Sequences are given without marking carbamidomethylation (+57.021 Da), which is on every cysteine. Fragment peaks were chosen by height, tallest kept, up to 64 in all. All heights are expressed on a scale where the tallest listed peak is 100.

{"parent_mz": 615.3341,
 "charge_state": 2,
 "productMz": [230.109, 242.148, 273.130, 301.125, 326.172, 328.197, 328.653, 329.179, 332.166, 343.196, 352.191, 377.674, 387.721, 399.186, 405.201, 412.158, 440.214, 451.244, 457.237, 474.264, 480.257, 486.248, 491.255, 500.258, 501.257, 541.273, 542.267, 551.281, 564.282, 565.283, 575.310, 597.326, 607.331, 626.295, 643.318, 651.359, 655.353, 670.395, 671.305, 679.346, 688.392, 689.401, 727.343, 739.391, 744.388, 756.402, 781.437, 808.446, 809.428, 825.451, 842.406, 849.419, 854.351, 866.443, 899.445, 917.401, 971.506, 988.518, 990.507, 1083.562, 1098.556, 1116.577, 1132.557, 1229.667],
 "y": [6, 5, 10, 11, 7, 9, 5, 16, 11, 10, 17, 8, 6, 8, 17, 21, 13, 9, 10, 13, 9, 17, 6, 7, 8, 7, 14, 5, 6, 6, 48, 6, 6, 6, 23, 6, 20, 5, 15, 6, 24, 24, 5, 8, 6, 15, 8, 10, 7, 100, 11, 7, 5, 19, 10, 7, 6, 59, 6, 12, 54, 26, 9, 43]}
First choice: IQYHLTQQAK
Match probability: 0.99
Modified residues: none
Theoretical neutral mass: 1228.6564 Da
Precursor error: -2.3 ppm
Cleavages seen: 7 of 9
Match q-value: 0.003
Measured neutral mass: 1228.654 Da
Peptide ends: one end was not made by the enzyme
Residues the ladder does not order: Q7-A9
Peak annotations:
ion	m/z
y4	474.264
y5	575.310
y6	688.392
y7	825.451
y8	988.518
y9	1116.577
b2	242.148
b4	542.267
b5	655.353
b6	756.402
b9	1083.562
y3-H2O	328.197
y3-NH3	329.179
y4-NH3	457.237
y6-H2O	670.395
y8-NH3++	486.248
y9-H2O	1098.556
b7-H2O	866.443
internal-YH	301.125
internal-LTQ	343.196
internal-HLTQ	480.257

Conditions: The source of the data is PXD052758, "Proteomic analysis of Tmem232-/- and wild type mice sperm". Species: Mus musculus. Sample details: material: sperm from caudal epididymis; time: 8 weeks old; multiplexed genotypes: Tmem232 knockout and wild type. Enzyme used for proteolysis: trypsin. The data come from timsTOF Pro. Where isotope peaks gave a fragment's charge, it was converted to its singly charged m/z.